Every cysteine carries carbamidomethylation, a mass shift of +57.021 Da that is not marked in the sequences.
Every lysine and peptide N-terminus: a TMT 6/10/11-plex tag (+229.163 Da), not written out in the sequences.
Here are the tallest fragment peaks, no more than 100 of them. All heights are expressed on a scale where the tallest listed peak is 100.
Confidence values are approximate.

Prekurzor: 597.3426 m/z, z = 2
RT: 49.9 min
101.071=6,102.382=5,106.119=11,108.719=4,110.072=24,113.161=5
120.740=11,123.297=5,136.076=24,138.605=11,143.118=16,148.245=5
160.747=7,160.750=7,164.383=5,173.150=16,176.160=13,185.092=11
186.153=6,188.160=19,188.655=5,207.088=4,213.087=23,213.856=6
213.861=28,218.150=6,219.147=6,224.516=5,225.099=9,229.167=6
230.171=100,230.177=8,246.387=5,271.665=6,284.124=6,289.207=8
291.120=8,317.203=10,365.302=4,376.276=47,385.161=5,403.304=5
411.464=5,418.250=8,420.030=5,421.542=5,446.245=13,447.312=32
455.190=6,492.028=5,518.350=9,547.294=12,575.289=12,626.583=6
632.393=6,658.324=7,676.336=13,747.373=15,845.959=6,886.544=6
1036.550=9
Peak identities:
tag ion: 230.171
y1: 376.276
y2: 447.312
b5: 747.373
b4: 676.336
b2: 446.245
a3: 547.294
b3: 575.289
b1: 317.203
y3: 518.350
a2: 418.250
a1: 289.207
b4-H2O: 658.324
Matches:
* SEETAAK [99%]
PTMs: only the fixed ones
Share of listed intensity explained: 41%
Bonds covered: 6 of 6
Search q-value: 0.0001
Protein: histone acetyltransferase (enok, Q9W1A9)

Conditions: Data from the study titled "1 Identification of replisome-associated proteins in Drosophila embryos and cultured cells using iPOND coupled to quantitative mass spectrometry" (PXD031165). This sample is of Drosophila melanogaster origin. Experimental condition: material: whole embryos; time: 3-5 h after egg laying (post-MZT); extract: iPOND streptavidin pull-down of EdU-labelled nascent chromatin; multiplexed conditions: EdU pulse and thymidine chase replicates. Digestion enzyme: trypsin. Note that fragmentation was by HCD.